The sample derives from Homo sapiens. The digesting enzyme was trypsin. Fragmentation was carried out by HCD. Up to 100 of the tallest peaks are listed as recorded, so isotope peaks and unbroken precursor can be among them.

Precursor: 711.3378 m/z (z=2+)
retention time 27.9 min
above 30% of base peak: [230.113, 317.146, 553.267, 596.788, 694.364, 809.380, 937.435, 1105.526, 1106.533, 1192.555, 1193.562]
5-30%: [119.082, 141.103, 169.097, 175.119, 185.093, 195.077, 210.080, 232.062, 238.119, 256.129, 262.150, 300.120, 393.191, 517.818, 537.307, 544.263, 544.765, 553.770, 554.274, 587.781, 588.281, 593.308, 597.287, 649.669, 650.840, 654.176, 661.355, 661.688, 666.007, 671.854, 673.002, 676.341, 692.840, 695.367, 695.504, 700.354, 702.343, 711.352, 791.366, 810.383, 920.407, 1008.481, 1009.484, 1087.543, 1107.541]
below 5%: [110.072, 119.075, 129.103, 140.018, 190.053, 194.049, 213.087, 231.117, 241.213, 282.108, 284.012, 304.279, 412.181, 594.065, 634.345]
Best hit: TQSPAQDTSIMSR (confidence 99%)
Elemental formula: C56H96N18O23S
Explained intensity: 78%
Backbone bonds with an ion: 10 of 12
Annotated peaks: 175.119 [y1], 262.150 [y2], 393.191 [y3], 593.308 [y5], 694.364 [y6], 809.380 [y7], 937.435 [y8], 1008.481 [y9], 1105.526 [y10], 553.267 [y10 2+], 1192.555 [y11], 596.788 [y11 2+], 230.113 [b2], 317.146 [b3], 676.341 [y6-H2O], 791.366 [y7-H2O], 920.407 [y8-NH3], 544.263 [y10-H2O 2+], 544.765 [y10-NH3 2+], 587.781 [y11-H2O 2+], 213.087 [b2-NH3], 300.120 [b3-NH3], 702.343 [prec-H2O 2+], 141.103 [internal-PA-CO], 169.097 [internal-PA], 185.093 [internal-SP], 238.119 [internal-SPA-H2O], 256.129 [internal-SPA], 412.181 [internal-PAQD], 231.117 [b2 isotope], 553.770 [y10 2+ isotope], 554.274 [y10 2+ 2nd isotope], 588.281 [y11-H2O 2+ isotope], 597.287 [y11 2+ isotope], 695.367 [y6 isotope], 810.383 [y7 isotope], 1009.484 [y9 isotope], 1106.533 [y10 isotope], 1107.541 [y10 2nd isotope], 1193.562 [y11 isotope]